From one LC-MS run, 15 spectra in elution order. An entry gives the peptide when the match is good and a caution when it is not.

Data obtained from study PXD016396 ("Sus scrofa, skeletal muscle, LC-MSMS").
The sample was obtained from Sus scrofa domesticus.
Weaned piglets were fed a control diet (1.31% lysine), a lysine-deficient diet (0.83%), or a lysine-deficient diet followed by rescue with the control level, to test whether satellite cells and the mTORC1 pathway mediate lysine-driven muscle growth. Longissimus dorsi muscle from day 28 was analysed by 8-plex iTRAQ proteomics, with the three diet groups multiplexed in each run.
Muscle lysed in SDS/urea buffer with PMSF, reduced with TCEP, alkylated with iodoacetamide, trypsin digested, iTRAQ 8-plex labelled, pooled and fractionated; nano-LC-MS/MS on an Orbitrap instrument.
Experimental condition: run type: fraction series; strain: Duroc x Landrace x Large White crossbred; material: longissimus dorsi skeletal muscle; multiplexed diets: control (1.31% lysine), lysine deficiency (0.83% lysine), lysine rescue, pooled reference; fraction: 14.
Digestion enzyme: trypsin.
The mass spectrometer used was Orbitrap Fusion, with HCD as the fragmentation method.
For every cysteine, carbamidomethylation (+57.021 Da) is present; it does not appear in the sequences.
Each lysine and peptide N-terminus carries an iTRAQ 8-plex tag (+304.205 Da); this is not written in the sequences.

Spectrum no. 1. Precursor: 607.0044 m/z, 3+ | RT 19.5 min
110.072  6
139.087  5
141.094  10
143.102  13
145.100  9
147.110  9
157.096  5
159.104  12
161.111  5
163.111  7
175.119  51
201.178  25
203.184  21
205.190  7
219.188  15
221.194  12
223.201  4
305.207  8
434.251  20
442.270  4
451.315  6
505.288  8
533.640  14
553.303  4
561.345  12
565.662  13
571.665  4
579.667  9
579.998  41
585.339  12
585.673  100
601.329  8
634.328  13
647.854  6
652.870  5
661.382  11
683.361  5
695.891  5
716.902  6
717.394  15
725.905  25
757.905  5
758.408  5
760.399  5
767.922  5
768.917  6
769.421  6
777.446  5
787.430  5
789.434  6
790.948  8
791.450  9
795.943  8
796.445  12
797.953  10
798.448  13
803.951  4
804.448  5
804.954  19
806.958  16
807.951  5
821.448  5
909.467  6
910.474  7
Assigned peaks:
m/z 175.119: y1 +R
m/z 434.251: b1 +E
m/z 505.288: b2 +A
m/z 634.328: b3 +E
m/z 909.467: b5 +FQ
m/z 585.673: prec-CH4SO(3+)
m/z 601.329: prec-NH3(3+)
m/z 910.474: b5 M+1
Best hit: EAEFQKM(ox)RR
Certainty: probable
Mods: oxidation on M7
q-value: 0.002
Residues whose order the peaks leave open: F4-Q5, K6-R8

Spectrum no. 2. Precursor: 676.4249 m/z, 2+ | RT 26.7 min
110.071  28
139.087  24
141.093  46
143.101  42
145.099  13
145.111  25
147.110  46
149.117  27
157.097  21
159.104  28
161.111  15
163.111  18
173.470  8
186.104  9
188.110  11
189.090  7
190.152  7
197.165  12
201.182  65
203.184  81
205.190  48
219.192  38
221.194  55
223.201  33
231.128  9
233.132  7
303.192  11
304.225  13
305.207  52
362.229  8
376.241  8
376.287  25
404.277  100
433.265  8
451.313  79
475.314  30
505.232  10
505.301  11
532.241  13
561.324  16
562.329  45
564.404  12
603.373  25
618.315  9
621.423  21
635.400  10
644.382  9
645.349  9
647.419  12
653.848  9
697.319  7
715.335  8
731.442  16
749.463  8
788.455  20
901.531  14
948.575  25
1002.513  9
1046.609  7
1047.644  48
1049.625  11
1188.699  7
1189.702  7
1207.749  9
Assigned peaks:
m/z 451.313: y1 +K
m/z 564.404: y2 +L
m/z 621.423: y3 +G
m/z 948.575: y6 +AQQ
m/z 404.277: b1 +V
m/z 475.314: b2 +A
m/z 603.373: b3 +Q
m/z 731.442: b4 +Q
m/z 788.455: b5 +G
m/z 901.531: b6 +L
m/z 376.287: a1
Best hit: VAQQGLK
Certainty: confident
Mods: only the fixed ones
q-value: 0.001
Residues whose order the peaks leave open: none

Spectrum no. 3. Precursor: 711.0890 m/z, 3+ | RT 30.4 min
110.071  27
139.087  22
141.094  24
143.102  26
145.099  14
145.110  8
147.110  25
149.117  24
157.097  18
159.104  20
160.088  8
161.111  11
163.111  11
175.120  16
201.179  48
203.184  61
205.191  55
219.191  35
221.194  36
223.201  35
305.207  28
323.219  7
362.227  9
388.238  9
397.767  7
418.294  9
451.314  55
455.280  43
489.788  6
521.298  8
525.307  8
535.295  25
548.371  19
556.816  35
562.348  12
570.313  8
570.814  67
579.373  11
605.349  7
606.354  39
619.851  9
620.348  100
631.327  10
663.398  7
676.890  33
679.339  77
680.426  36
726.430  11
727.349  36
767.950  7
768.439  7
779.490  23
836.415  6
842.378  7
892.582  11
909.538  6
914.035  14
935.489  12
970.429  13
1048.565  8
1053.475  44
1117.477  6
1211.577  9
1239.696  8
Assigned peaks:
m/z 451.314: y1 +K
m/z 579.373: y2 +Q
m/z 680.426: y3 +T
m/z 779.490: y4 +V
m/z 892.582: y5 +I
m/z 362.227: b1 +G
m/z 397.767: b2(2+) +K
m/z 909.538: b3 +D
m/z 455.280: b3(2+)
m/z 535.295: b4(2+) +C
m/z 570.814: b5(2+) +A
m/z 1239.696: b6 +V
m/z 620.348: b6(2+)
m/z 676.890: b7(2+) +I
m/z 726.430: b8(2+) +V
m/z 562.348: y2-NH3
m/z 663.398: y3-NH3
m/z 767.950: b9-H2O(2+)
m/z 768.439: b9-NH3(2+)
Best hit: GKDCAVIVTQK
Certainty: confident
Mods: only the fixed ones
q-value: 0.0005
Residues whose order the peaks leave open: none

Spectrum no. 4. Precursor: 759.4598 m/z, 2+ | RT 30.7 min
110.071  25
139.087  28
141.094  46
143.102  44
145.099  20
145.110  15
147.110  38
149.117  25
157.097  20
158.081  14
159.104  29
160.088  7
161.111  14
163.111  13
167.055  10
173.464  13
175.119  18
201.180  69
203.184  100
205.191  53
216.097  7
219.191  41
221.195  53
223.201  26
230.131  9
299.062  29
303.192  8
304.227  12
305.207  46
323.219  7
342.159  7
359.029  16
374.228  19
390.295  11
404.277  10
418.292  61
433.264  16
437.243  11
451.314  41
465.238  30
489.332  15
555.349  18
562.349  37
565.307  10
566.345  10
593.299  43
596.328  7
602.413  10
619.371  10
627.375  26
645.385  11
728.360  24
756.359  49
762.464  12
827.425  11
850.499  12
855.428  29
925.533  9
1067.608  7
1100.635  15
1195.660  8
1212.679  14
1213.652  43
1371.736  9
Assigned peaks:
m/z 451.314: y1 +K
m/z 566.345: y2 +D
m/z 1100.635: y7
m/z 418.292: b1 +I
m/z 489.332: b2 +A
m/z 602.413: b3 +I
m/z 1067.608: b7
m/z 390.295: a1
m/z 110.071: imm(H)
Best hit: IAIVNHDK
Certainty: probable
Mods: only the fixed ones
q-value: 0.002
Residues whose order the peaks leave open: V4-H6

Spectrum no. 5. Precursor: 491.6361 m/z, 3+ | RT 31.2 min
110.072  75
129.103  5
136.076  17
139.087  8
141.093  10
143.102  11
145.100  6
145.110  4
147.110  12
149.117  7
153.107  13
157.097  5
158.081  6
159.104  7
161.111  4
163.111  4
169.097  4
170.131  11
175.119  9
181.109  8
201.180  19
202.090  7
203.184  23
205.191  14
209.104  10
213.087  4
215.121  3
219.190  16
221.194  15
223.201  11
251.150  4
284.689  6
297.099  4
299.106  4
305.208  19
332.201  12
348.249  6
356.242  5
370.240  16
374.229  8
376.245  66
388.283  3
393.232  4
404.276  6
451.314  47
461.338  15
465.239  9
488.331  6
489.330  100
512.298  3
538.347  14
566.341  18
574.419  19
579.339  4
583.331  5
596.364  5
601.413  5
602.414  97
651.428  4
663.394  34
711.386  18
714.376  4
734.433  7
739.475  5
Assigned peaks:
m/z 451.314: y1 +K
m/z 566.341: y2 +D
m/z 663.394: y3 +P
m/z 332.201: y3(2+)
m/z 734.433: y4 +A
m/z 376.245: b1 +A
m/z 489.330: b2 +L
m/z 602.414: b3 +L
m/z 739.475: b4 +H
m/z 370.240: b4(2+)
m/z 348.249: a1
m/z 461.338: a2
m/z 574.419: a3
m/z 169.097: internal AP
m/z 181.109: internal HA-CO
m/z 209.104: internal HA
m/z 213.087: internal PD
m/z 251.150: internal LH
m/z 110.072: imm(H)
Best hit: ALLHAPDK
Certainty: confident
Mods: only the fixed ones
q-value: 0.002
Residues whose order the peaks leave open: none

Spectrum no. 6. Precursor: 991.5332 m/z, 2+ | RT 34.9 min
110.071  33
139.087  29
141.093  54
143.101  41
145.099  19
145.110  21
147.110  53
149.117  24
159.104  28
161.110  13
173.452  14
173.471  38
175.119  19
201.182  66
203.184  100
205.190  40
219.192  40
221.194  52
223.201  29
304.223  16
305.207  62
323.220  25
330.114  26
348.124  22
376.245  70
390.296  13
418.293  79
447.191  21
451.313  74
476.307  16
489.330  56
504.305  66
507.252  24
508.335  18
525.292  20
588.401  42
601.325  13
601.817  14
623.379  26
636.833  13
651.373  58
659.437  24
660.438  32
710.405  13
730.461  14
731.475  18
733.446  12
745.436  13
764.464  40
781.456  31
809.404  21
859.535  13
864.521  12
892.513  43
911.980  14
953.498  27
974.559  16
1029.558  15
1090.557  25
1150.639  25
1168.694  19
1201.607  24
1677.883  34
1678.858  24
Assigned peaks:
m/z 451.313: y1 +K
m/z 710.405: y3 +CV
m/z 781.456: y4 +A
m/z 953.498: y6 +GD
m/z 1090.557: y7 +H
m/z 376.245: b1 +A
m/z 504.305: b2 +Q
m/z 651.373: b3 +F
m/z 764.464: b4 +I
m/z 892.513: b5 +Q
m/z 1029.558: b6 +H
m/z 1201.607: b8 +GD
m/z 601.325: b8(2+)
m/z 636.833: b9(2+) +A
m/z 476.307: a2
m/z 623.379: a3
m/z 864.521: a5
m/z 110.071: imm(H)
Best hit: AQFIQHGDACVK
Certainty: confident
Mods: only the fixed ones
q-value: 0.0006
Residues whose order the peaks leave open: G7-D8, C10-V11

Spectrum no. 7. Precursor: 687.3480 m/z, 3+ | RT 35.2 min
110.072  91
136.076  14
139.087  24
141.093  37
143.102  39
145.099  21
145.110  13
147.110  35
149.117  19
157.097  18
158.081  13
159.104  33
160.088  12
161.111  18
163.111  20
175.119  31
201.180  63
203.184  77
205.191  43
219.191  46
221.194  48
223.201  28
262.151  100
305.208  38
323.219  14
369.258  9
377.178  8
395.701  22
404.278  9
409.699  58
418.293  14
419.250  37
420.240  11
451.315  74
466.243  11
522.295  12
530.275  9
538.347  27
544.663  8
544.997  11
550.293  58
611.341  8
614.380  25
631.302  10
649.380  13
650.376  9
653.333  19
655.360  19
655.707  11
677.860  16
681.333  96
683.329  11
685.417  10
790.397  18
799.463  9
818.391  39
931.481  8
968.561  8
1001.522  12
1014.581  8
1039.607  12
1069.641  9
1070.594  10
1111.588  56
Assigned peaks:
m/z 451.315: y1 +K
m/z 614.380: y2 +Y
m/z 685.417: y3 +A
m/z 799.463: y4 +N
m/z 1001.522: y6 +SD
m/z 419.250: b1 +N
m/z 550.293: b2 +M
m/z 681.333: b3 +M
m/z 818.391: b4 +H
m/z 409.699: b4(2+)
m/z 931.481: b5 +I
m/z 466.243: b5(2+)
m/z 530.275: b6(2+) +Q
m/z 631.302: b8(2+) +SD
m/z 522.295: a2
m/z 653.333: a3
m/z 790.397: a4
m/z 110.072: imm(H)
m/z 136.076: imm(Y)
Best hit: NMMHIQSDNAYK
Certainty: confident
Mods: only the fixed ones
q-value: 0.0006
Residues whose order the peaks leave open: S7-D8

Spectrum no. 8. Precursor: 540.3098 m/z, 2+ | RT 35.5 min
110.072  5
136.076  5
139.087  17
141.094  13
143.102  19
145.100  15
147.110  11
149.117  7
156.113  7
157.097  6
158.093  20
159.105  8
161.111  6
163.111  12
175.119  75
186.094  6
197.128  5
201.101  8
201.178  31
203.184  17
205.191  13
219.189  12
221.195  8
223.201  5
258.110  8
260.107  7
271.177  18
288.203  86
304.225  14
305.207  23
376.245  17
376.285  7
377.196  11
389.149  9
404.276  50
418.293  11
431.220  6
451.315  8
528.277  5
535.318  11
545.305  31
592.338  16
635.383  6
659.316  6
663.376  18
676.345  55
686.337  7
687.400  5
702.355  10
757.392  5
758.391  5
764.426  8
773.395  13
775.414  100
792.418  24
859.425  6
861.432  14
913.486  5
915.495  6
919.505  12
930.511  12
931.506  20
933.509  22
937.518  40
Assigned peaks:
m/z 175.119: y1 +R
m/z 288.203: y2 +L
m/z 545.305: y5 +GAE
m/z 676.345: y6 +M
m/z 404.276: b1 +V
m/z 535.318: b2 +M
m/z 592.338: b3 +G
m/z 663.376: b4 +A
m/z 792.418: b5 +E
m/z 158.093: y1-NH3
m/z 271.177: y2-NH3
m/z 528.277: y5-NH3
m/z 659.316: y6-NH3
m/z 376.285: a1
m/z 635.383: a4
m/z 764.426: a5
m/z 260.107: internal MGA
m/z 389.149: internal MGAE
Best hit: VMGAELR
Certainty: likely
Lower-ranked matches: VMGAEIR (unlikely)
These differ only by I and L, which have the same mass.

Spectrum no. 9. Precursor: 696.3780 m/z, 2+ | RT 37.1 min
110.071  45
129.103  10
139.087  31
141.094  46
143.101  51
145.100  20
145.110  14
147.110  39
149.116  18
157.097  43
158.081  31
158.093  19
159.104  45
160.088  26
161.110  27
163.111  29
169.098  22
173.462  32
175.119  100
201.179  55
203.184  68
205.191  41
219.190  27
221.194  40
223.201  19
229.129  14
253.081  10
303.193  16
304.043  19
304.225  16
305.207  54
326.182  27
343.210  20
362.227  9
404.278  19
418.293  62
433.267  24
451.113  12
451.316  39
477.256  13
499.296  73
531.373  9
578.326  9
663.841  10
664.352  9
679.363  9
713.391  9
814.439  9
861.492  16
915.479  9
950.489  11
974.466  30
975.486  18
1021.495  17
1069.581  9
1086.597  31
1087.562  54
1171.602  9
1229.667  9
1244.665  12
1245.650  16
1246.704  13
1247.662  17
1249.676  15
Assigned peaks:
m/z 175.119: y1 +R
m/z 343.210: y3 +PA
m/z 499.296: y5 +GV
m/z 713.391: y7 +VD
m/z 814.439: y8 +T
m/z 974.466: y9 +C
m/z 418.293: b1 +I
m/z 578.326: b2 +C
m/z 950.489: b6
m/z 158.093: y1-NH3
m/z 229.129: y2-NH3
m/z 326.182: y3-NH3
Best hit: ICTVDGVPAR
Certainty: confident
Mods: only the fixed ones
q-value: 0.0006
Residues whose order the peaks leave open: V4-D5, P8-A9

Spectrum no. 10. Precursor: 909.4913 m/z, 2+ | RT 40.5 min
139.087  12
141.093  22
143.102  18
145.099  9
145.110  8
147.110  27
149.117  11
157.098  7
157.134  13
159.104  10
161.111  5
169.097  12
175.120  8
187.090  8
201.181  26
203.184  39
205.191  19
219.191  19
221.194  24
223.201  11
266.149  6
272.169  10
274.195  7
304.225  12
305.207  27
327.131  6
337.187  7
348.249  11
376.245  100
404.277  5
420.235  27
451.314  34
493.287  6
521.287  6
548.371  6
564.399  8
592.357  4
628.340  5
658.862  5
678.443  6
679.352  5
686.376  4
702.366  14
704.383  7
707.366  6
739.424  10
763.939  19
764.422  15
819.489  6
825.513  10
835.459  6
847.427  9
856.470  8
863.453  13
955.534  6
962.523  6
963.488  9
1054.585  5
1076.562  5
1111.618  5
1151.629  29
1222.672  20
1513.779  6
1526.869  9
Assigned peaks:
m/z 451.314: y1 +K
m/z 856.470: y6
m/z 955.534: y7 +V
m/z 1054.585: y8 +V
m/z 1111.618: y9 +G
m/z 420.235: b1 +D
m/z 521.287: b2 +T
m/z 707.366: b3 +W
m/z 863.453: b5 +GV
m/z 962.523: b6 +V
m/z 493.287: a2
m/z 835.459: a5
Best hit: DTWGVVSSGSSK
Certainty: probable
Mods: only the fixed ones
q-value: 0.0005
Residues whose order the peaks leave open: S7-S11

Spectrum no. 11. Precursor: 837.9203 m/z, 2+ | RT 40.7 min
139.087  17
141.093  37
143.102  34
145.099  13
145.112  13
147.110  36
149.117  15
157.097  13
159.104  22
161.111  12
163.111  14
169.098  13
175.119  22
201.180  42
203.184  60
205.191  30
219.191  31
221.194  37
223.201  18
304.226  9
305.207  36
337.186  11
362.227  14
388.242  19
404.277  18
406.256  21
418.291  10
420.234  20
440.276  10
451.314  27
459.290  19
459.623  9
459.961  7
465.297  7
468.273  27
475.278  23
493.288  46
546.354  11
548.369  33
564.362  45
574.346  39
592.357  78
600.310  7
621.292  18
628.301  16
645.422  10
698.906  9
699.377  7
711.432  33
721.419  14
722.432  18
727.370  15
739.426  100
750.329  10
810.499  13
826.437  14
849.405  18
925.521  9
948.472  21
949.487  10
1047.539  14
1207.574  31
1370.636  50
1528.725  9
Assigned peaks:
m/z 175.119: y1 +R
m/z 621.292: y6
m/z 750.329: y7 +E
m/z 849.405: y8 +V
m/z 948.472: y9 +V
m/z 1047.539: y10 +V
m/z 1207.574: y11 +C
m/z 468.273: b1 +Y
m/z 628.301: b2 +C
m/z 727.370: b3 +V
m/z 826.437: b4 +V
m/z 925.521: b5 +V
m/z 440.276: a1
m/z 600.310: a2
m/z 699.377: a3
Best hit: YCVVVENSTGSR
Certainty: confident
Mods: only the fixed ones
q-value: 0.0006
Residues whose order the peaks leave open: N7-S11

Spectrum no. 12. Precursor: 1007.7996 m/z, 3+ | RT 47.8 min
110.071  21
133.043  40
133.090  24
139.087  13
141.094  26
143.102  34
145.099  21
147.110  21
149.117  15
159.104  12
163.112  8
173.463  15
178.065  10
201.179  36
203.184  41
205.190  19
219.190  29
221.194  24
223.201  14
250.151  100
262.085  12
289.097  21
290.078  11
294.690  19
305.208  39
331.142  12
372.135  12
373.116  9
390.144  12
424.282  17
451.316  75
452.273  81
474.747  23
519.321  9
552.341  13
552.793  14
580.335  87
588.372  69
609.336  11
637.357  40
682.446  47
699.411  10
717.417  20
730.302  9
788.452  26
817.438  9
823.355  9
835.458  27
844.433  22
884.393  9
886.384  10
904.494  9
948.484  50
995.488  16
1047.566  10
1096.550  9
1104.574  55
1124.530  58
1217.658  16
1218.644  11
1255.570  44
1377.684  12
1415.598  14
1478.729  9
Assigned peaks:
m/z 451.316: y1 +K
m/z 588.372: y2 +H
m/z 294.690: y2(2+)
m/z 717.417: y3 +E
m/z 788.452: y4 +A
m/z 948.484: y5 +C
m/z 474.747: y5(2+)
m/z 1104.574: y7 +GV
m/z 552.793: y7(2+)
m/z 1217.658: y8 +L
m/z 609.336: y8(2+)
m/z 1377.684: y9 +C
m/z 1478.729: y10 +T
m/z 580.335: b2 +FQ
m/z 637.357: b3 +G
m/z 835.458: b5 +PT
m/z 995.488: b6 +C
m/z 1124.530: b7 +E
m/z 1255.570: b8 +M
m/z 1415.598: b9 +C
m/z 699.411: y3-H2O
m/z 817.438: b5-H2O
m/z 424.282: a1
m/z 552.341: a2
m/z 262.085: internal TC
m/z 289.097: internal CQ
m/z 290.078: internal CE
m/z 331.142: internal CLG
m/z 372.135: internal CQT-H2O
m/z 390.144: internal CQT
m/z 110.071: imm(H)
m/z 133.043: imm(C(cam))
Best hit: FQGPTCEMCQTCLGVCAEHK
Certainty: confident
Mods: only the fixed ones
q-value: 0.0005
Residues whose order the peaks leave open: F1-Q2, P4-T5, G14-V15

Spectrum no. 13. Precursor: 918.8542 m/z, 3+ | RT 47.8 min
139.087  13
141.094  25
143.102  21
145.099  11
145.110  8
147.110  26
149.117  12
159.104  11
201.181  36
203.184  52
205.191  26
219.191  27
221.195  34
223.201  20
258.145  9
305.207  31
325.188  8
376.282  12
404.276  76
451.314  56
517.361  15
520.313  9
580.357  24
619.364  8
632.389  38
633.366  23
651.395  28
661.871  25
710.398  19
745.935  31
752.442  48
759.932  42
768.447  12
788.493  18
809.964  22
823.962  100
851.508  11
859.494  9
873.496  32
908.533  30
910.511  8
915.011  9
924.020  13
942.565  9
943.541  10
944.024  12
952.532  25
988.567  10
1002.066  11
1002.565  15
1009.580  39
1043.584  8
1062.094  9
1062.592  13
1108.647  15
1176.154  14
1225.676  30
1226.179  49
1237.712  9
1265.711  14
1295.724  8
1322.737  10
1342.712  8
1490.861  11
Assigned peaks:
m/z 451.314: y1 +K
m/z 580.357: y2 +E
m/z 651.395: y3 +A
m/z 752.442: y4 +T
m/z 851.508: y5 +V
m/z 908.533: y6 +G
m/z 1009.580: y7 +T
m/z 1108.647: y8 +V
m/z 1062.094: y18(2+)
m/z 1176.154: y20(2+) +LD
m/z 404.276: b1 +V
m/z 517.361: b2 +L
m/z 632.389: b3 +D
m/z 788.493: b4 +R
m/z 942.565: b6 +PG
m/z 520.313: b7(2+) +P
m/z 1265.711: b9 +PE
m/z 633.366: b9(2+)
m/z 1322.737: b10 +G
m/z 661.871: b10(2+)
m/z 710.398: b11(2+) +P
m/z 759.932: b12(2+) +V
m/z 823.962: b13(2+) +Q
m/z 873.496: b14(2+) +V
m/z 924.020: b15(2+) +T
m/z 952.532: b16(2+) +G
m/z 1002.066: b17(2+) +V
m/z 915.011: b15-H2O(2+)
m/z 944.024: b16-NH3(2+)
m/z 1043.584: b18-H2O(2+)
m/z 376.282: a1
m/z 1237.712: a9
m/z 258.145: internal VTG
m/z 325.188: internal PVQ
m/z 1002.565: b17(2+) M+1
m/z 1062.592: y18(2+) M+1
Best hit: VLDRPGPPEGPVQVTGVTAEK
Certainty: confident
Mods: only the fixed ones
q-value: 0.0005
Residues whose order the peaks leave open: P5-G6, P8-E9

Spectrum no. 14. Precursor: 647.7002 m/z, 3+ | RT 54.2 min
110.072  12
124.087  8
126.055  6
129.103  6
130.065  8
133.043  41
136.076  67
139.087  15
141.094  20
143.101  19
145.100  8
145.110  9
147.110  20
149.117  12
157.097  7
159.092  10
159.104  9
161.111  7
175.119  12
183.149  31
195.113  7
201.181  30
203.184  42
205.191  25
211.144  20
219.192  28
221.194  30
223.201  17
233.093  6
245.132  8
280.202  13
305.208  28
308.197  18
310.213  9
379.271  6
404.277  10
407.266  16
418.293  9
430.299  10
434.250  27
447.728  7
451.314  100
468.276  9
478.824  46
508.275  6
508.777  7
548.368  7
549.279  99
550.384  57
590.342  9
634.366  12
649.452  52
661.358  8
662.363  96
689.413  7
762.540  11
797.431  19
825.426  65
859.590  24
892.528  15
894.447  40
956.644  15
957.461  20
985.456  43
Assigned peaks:
m/z 451.314: y1 +K
m/z 550.384: y2 +V
m/z 649.452: y3 +V
m/z 762.540: y4 +I
m/z 859.590: y5 +P
m/z 430.299: y5(2+)
m/z 956.644: y6 +P
m/z 478.824: y6(2+)
m/z 434.250: b1 +E
m/z 549.279: b2 +D
m/z 662.363: b3 +L
m/z 825.426: b4 +Y
m/z 985.456: b5 +C
m/z 634.366: a3
m/z 797.431: a4
m/z 957.461: a5
m/z 183.149: internal PI-CO
m/z 195.113: internal PP
m/z 211.144: internal PI
m/z 308.197: internal PPI
m/z 310.213: internal PIV
m/z 407.266: internal PPIV
m/z 133.043: imm(C(cam))
m/z 136.076: imm(Y)
Best hit: EDLYCPPIVVK
Certainty: confident
Mods: only the fixed ones
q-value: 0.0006
Residues whose order the peaks leave open: none

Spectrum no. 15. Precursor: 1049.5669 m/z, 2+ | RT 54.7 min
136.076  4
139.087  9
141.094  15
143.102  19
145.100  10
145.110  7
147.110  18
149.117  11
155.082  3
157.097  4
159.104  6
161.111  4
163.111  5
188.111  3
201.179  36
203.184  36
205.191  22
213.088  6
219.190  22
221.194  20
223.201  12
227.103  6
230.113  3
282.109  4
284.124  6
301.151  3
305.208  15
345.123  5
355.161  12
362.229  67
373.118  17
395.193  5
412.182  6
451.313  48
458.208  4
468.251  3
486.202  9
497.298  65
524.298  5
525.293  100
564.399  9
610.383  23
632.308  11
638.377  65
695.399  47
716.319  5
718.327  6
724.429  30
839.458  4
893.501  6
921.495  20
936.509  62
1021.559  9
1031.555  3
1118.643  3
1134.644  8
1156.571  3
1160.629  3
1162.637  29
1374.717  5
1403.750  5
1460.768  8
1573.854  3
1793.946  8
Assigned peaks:
m/z 451.313: y1 +K
m/z 564.399: y2 +L
m/z 724.429: y3 +C
m/z 839.458: y4 +D
m/z 936.509: y5 +P
m/z 1403.750: y9
m/z 1460.768: y10 +G
m/z 1573.854: y11 +L
m/z 362.229: b1 +G
m/z 525.293: b2 +Y
m/z 638.377: b3 +L
m/z 695.399: b4 +G
m/z 921.495: b6 +PE
m/z 1162.637: b8 +QL
m/z 1374.717: b10 +PD
m/z 1160.629: y7-NH3
m/z 1031.555: b7-H2O
m/z 497.298: a2
m/z 610.383: a3
m/z 893.501: a6
m/z 1134.644: a8
m/z 155.082: internal GP
m/z 213.088: internal PD
m/z 227.103: internal PE
m/z 284.124: internal GPE
m/z 355.161: internal PEQ
m/z 373.118: internal PDC
m/z 412.182: internal GPEQ
m/z 486.202: internal LPDC
m/z 136.076: imm(Y)
Best hit: GYLGPEQLPDCLK
Certainty: confident
Mods: only the fixed ones
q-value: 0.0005
Residues whose order the peaks leave open: P5-E6, Q7-L8